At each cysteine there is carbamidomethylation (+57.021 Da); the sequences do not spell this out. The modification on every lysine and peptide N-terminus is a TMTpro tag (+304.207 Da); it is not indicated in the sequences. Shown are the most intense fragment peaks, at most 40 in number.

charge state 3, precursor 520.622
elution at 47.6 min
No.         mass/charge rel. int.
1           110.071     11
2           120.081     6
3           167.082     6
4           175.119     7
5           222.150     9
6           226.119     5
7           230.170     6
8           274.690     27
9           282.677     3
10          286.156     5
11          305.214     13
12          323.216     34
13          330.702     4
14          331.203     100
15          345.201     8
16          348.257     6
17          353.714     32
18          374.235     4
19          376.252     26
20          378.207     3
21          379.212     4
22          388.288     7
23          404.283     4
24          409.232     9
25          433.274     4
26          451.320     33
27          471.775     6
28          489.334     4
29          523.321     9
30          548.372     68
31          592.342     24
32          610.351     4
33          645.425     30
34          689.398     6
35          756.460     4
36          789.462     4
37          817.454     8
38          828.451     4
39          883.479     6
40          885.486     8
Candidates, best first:
1) AFS(+79.97)PQPPK [99%]
Chemical formula: C57[13C]14H113N12[15N]4O20P | Calculated monoisotopic mass: 1558.8406 Da | Bonds covered: 5 of 7 | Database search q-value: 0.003 | Species: Homo sapiens | Measured neutral mass: 1558.844 Da | Order taken from the database: S3-Q5
Marked peaks: y2 548.372, y3(2+) 323.216, y1 451.320, y3 645.425, y2(2+) 274.690, b1 376.252, b3-98 592.342, intact tag 305.214, b2 523.321, b5-98 817.454, immonium F 120.081, b4-98 689.398, a1 348.257, internal-PQ 226.119, y4-17 756.460

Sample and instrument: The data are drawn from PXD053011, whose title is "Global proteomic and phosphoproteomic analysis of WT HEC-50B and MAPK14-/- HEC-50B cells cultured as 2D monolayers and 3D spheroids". Derived from Homo sapiens. Sample conditions: strain: HEC-50B; material: cells; time: 12 days culture; extract: phosphopeptides (Fe-NTA enrichment); mixed conditions: wild type and MAPK14 knockout, 2D monolayer and 3D spheroid; fraction: 2. Enzymatic digestion was performed using trypsin. Acquisition details: instrument Orbitrap Exploris 480, fragmentation HCD.